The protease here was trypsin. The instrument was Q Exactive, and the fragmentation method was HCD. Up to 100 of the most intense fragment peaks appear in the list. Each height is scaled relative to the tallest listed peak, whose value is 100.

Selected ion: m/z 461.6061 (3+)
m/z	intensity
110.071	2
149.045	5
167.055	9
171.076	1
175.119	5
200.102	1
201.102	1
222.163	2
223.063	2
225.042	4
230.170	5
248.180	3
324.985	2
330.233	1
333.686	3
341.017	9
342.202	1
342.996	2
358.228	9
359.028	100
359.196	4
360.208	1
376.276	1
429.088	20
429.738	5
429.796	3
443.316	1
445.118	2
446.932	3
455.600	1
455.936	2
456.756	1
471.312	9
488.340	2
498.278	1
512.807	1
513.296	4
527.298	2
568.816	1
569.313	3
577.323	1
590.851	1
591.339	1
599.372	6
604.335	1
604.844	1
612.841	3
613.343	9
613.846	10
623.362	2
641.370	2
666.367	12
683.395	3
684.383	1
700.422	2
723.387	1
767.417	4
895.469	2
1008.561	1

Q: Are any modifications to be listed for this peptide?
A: Yes. Modification entry: a TMT 6/10/11-plex tag on the N-terminus.

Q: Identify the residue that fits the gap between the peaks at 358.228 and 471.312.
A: Peak-to-peak difference 113.084; matches leucine or isoleucine (L/I), residue mass 113.084.

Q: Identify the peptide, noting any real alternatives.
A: [TMT6plex]-QIQTPARPSR (prob. 99%)

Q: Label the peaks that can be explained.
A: y6-NH3 at 666.367 | b2 at 471.312 | b1 at 358.228 | b3 at 599.372 | y1 at 175.119 | intact tag at 230.170 | y7-NH3 at 767.417 | y9++ at 513.296 | y5-NH3 at 569.313 | y6-NH3++ at 333.686 | y6 at 683.395 | b4 at 700.422 | y8-NH3 at 895.469 | parent-NH3+++ at 455.936 | b9++ at 604.844 | a1 at 330.233 | y9-NH3 at 1008.561 | y8++ at 456.756 | y6++ at 342.202 | a2 at 443.316 | y4-NH3 at 498.278 | parent-H2O+++ at 455.600 | b7++ at 512.807

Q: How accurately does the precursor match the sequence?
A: The theoretical value, m/z 461.6070, yields a relative error of -2.0 ppm.